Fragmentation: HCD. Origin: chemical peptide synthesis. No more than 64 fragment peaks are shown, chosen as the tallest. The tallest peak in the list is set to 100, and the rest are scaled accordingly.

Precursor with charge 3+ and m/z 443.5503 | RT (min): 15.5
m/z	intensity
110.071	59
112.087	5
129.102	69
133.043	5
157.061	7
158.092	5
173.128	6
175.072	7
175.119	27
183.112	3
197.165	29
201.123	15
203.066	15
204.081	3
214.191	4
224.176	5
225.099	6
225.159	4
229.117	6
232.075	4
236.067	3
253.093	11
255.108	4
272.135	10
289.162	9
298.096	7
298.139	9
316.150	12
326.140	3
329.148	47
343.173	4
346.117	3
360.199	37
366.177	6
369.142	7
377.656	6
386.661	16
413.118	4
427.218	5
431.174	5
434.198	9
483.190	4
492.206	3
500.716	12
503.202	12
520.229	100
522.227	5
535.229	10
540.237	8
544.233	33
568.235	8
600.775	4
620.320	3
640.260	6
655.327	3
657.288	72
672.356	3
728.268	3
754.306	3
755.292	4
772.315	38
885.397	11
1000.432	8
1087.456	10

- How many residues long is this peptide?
  Its length is 11 residues.

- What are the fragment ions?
  175.119 [y1], 289.162 [y2], 360.199 [y3], 520.229 [y4], 657.288 [y5], 329.148 [y5 2+], 772.315 [y6], 386.661 [y6 2+], 885.397 [y7], 1000.432 [y8], 500.716 [y8 2+], 1087.456 [y9], 544.233 [y9 2+], 600.775 [y10 2+], 672.356 [b6], 158.092 [y1-NH3], 272.135 [y2-NH3], 343.173 [y3-NH3], 503.202 [y4-NH3], 640.260 [y5-NH3], 754.306 [y6-H2O], 755.292 [y6-NH3], 377.656 [y6-H2O 2+], 434.198 [y7-H2O 2+], 492.206 [y8-NH3 2+], 535.229 [y9-H2O 2+], 224.176 [b2-H2O], 225.159 [b2-NH3], 427.218 [b4-NH3], 655.327 [b6-NH3], 214.191 [a2], 173.128 [int IS-CO], 175.072 [int SD-CO], 183.112 [int IS-H2O], 201.123 [int IS], 203.066 [int SD], 204.081 [int C(cam)A-CO], 225.099 [int DH-CO], 229.117 [int DL], 232.075 [int C(cam)A], 253.093 [int DH], 298.096 [int HC(cam)], 298.139 [int ISD-H2O], 316.150 [int ISD], 346.117 [int C(cam)AN], 366.177 [int LDH], 431.174 [int SDLD], 110.071 [imm H], 112.087 [imm R-NH3], 133.043 [imm C(cam)]

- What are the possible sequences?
  KISDLDHC(cam)ANR
Estimated confidence: 99%

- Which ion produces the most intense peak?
  At m/z 520.229: y4, corresponding to the last 4 residues (CANR), charge 1+.

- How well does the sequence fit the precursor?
  Calculated m/z 443.5507 implies an error of -0.9 ppm.

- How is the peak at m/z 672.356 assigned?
  For m/z 672.356, the assignment is b6: the first 6 residues (KISDLD), charge 1+.

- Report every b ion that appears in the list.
  b6.